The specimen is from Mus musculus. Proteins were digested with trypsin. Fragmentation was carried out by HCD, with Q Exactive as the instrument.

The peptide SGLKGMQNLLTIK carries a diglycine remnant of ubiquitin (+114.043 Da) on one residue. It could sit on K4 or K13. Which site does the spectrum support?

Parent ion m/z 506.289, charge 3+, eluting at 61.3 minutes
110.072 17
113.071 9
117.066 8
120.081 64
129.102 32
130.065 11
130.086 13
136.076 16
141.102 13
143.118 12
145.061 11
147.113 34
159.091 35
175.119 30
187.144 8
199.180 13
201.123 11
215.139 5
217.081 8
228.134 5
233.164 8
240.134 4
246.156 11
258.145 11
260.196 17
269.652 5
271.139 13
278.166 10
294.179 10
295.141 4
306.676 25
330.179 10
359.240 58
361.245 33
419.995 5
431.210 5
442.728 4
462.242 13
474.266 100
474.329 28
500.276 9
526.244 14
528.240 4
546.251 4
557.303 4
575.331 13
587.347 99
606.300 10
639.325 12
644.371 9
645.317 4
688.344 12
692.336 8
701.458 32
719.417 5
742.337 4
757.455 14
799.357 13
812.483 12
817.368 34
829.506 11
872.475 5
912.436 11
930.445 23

K4 accounts for y1 at 147.113, y3 at 361.245 and y4 at 474.329, which K13 cannot do. SGLK[+114.0429]GMQNLLTIK, with K4 as the site.

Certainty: very high, 99%
What each peak is:
y1	147.113
y3	361.245
y6	701.458
y1-H2O	129.102
y4	474.329
b8	930.445
y2	260.196
y1-NH3	130.086
b6	688.344
y7-NH3	812.483
b8-H2O	912.436
y7	829.506
b2	145.061
b3	258.145
a2	117.066
internal K[+114.0429]GM	431.210
b3-H2O	240.134
b5	557.303